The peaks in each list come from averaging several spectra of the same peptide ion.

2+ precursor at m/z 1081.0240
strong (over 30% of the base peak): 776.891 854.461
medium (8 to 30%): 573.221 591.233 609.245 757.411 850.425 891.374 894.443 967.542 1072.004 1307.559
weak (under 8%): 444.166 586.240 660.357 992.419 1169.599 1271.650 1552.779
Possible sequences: {"DSTASFPGQTSDLPPPTSSLR": "highly likely, 90%"}
Modifications: none
Intensity explained: 91%
Backbone bonds with an ion: 8 of 20
Order not shown by the fragments: D1-S5, P7-Q9, S11-D12, P16-R21
Fragment matches: 444.166 is b5-H2O; 586.240 is int. PGQTSD; 591.233 is b6-H2O; 609.245 is b6; 660.357 is y6; 757.411 is y7; 776.891 is y15^2; 850.425 is y16^2; 854.461 is y8; 891.374 is b9; 967.542 is y9; 992.419 is b10; 1072.004 is parent-H2O^2; 1169.599 is y11; 1307.559 is b13; 1552.779 is y15

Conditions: Sample organism: Zea mays. Which fragmentation method? CID.